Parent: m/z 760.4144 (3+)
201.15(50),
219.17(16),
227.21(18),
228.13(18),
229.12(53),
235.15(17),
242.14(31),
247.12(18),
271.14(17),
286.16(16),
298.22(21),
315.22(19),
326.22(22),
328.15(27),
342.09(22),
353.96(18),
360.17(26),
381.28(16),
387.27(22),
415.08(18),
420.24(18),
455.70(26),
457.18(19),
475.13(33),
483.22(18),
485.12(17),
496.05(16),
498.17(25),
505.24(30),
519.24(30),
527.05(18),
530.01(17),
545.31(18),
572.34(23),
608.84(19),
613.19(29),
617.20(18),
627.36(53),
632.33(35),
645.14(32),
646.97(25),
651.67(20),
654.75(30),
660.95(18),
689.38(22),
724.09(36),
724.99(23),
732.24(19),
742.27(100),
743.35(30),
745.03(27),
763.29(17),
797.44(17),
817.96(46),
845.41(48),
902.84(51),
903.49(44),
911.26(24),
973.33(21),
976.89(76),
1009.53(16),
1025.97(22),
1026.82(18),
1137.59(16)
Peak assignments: y12²⁺ 689.38; y14²⁺ +EQ 817.96; y16²⁺ +GI 902.84; y17²⁺ +F 976.89; y18²⁺ +V 1025.97; b2 +DI 229.12; b3 +V 328.15; b4 +F 475.13; b6 +GI 645.14; b10²⁺ 530.01; b16²⁺ 845.41; b4-H2O 457.18; b6-H2O 627.36; a2 201.15; y11²⁺ or b12²⁺ 660.95
Peptide: DIVFGIEQGVDFIAPSFIRR (prob. 90%)
Mods: none
Chemical formula: C106H163N27O29
Bonds covered: 7 of 19
Protein: Pyruvate kinase (pyk, P80885)
Residues: 177-196
Protein's organism: Bacillus subtilis

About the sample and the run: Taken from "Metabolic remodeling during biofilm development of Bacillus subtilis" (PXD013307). Species: Bacillus subtilis subsp. subtilis NCIB 3610 = ATCC 6051 = DSM 10. The sample: strain: NCIB 3610; material: pellicle biofilm cells; time: 32 h. Protein digestion was performed with trypsin. Fragmentation | HCD. Fragment m/z values are accurate only to about 0.5.